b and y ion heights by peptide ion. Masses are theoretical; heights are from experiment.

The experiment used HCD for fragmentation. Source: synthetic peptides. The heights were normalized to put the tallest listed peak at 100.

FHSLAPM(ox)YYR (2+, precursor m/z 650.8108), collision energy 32
175.119	5 y1
285.135	100 b2
338.182	3 y2
372.167	18 b3
373.171	3 y5^2+
408.689	1 y6^2+
482.223	1 b8^2+
485.251	2 b4
501.246	2 y3
556.288	6 b5
577.277	12 y9^2+
648.281	1 y4
745.334	17 y5
800.376	1 b7
816.371	11 y6
929.455	12 y7
1016.487	36 y8
1153.546	1 y9

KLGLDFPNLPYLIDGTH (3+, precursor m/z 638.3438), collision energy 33
156.077	70 y1
242.186	2 b2
257.124	10 y2
299.208	1 b3
314.146	46 y3
328.174	1 y6^2+
337.697	1 b6^2+
386.224	7 b7^2+
409.706	1 y7^2+
412.292	6 b4
429.173	63 y4
443.245	9 b8^2+
458.232	81 y8^2+
499.787	12 b9^2+
514.774	4 y9^2+
527.319	19 b5
542.257	62 y5
548.313	5 b10^2+
620.322	2 y11^2+
629.845	1 b11^2+
655.341	61 y6
674.387	72 b6
771.440	4 b7
818.404	40 y7
836.422	2 y15^2+
885.483	100 b8
915.457	76 y8
998.567	40 b9
1028.541	2 y9
1258.683	3 b11

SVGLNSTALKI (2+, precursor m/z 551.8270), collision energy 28
132.102	5 y1
187.108	59 b2
244.129	28 b3
260.197	26 y2
273.186	1 y5^2+
357.213	6 b4
373.281	6 y3
373.724	2 y7^2+
430.266	1 y8^2+
444.318	5 y4
458.777	3 y9^2+
471.256	2 b5
486.280	1 b10^2+
508.311	4 y10^2+
545.366	5 y5
558.288	1 b6
632.398	11 y6
659.336	1 b7
730.373	2 b8
746.441	30 y7
843.457	2 b9
859.525	6 y8
916.546	100 y9
971.552	1 b10
1015.615	1 y10

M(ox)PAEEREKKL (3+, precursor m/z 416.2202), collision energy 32
132.102	64 y1
245.095	10 b2
260.197	57 y2
337.221	13 y5^2+
388.292	15 y3
401.743	43 y6^2+
466.264	15 y7^2+
501.783	71 y8^2+
550.309	100 y9^2+
802.478	26 y6
931.521	36 y7
1002.558	63 y8